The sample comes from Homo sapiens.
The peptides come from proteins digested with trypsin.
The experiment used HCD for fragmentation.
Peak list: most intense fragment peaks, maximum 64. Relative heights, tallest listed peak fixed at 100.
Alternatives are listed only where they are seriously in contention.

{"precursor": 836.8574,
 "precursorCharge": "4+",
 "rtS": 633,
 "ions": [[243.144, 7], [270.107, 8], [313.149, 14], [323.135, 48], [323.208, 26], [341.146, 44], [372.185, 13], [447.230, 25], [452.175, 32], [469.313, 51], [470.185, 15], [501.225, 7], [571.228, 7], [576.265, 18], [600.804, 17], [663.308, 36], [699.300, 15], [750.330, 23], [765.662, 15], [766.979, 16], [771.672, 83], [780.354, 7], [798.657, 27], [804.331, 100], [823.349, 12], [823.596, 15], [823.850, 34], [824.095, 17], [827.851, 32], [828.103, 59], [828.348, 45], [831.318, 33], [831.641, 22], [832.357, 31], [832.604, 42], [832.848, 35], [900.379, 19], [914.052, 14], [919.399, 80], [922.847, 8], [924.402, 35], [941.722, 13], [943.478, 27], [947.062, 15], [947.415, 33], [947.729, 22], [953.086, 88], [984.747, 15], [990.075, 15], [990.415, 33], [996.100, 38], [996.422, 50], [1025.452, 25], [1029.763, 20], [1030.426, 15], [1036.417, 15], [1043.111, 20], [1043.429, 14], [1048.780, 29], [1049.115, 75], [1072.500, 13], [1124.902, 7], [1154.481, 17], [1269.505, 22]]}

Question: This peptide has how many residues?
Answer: It has 31 residues.

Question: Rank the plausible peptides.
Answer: EAGTETGGENNDKEEEEKKDETSSSSEANSR (near certain)

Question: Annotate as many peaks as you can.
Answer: 341.146 b4-18; 447.230 y4; 470.185 b5-18; 571.228 b6-18; 576.265 y5; 663.308 y6; 699.300 y13^2; 750.330 y7; 832.357 parent-18^4; 832.604 parent-17^4; 832.848 parent-17^4 13C; 900.379 y24^3; 919.399 y25^3; 924.402 y9; 953.086 y26^3; 990.415 b28^3; 996.100 y27^3; 1025.452 y10; 1029.763 y28^3; 1048.780 y29^3; 1049.115 y29^3 13C; 1154.481 y11; 1269.505 y12

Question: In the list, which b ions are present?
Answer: b28.

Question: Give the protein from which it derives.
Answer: Histone-lysine N-methyltransferase EZH2 (EZH2, Q15910), residues 383 to 413.